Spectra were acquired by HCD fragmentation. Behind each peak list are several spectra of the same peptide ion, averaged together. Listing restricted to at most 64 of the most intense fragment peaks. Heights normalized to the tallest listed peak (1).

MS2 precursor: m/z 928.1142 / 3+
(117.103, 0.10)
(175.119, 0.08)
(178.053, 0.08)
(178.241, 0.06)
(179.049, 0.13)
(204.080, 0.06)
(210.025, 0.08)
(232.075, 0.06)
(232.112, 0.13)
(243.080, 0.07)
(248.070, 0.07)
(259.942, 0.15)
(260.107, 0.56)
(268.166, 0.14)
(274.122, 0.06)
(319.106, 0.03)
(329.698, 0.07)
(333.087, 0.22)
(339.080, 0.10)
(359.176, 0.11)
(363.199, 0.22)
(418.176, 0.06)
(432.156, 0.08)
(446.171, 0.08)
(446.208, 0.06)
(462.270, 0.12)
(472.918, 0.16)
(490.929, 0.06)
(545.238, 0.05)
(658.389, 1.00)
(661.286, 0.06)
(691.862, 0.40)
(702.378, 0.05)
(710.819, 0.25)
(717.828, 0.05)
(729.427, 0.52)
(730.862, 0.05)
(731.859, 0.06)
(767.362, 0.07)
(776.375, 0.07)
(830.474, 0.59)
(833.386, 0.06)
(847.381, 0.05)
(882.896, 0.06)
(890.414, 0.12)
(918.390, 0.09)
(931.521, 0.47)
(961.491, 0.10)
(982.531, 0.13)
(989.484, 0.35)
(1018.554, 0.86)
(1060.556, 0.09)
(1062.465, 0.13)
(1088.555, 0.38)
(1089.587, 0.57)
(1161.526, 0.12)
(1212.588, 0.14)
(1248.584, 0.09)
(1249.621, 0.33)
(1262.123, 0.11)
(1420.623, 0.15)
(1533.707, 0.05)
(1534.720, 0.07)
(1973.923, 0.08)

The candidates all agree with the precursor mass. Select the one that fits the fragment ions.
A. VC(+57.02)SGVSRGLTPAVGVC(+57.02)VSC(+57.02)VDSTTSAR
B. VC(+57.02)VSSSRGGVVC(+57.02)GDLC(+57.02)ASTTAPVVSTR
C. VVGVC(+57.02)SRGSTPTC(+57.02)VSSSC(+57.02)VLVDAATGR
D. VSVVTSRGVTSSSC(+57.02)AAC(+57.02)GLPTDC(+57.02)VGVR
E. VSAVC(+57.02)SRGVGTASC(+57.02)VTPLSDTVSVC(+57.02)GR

B fits best.

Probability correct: 99%
Fragment assignments: 175.119 y1, 204.080 C(+57.02)A-CO internal, 232.075 C(+57.02)A internal, 232.112 a2, 260.107 b2, 268.166 APV internal, 274.122 LC(+57.02) internal, 319.106 C(+57.02)AS internal, 329.698 y6(2+), 333.087 C(+57.02)GD internal, 359.176 b3, 363.199 y3, 432.156 VC(+57.02)GD internal, 446.171 C(+57.02)GDL internal, 446.208 b4, 462.270 y4, 658.389 y6, 710.819 b14(2+), 729.427 y7, 730.862 y14-NH3(2+), 767.362 b15(2+), 776.375 b7, 830.474 y8, 847.381 b16(2+), 882.896 b17(2+), 890.414 b9, 931.521 y9, 961.491 a10, 989.484 b10, 1018.554 y10, 1060.556 a11, 1088.555 b11, 1089.587 y11, 1212.588 y24(2+), 1248.584 b12, 1249.621 y12, 1262.123 y25(2+), 1420.623 b14, 1533.707 b15, 1534.720 b15+i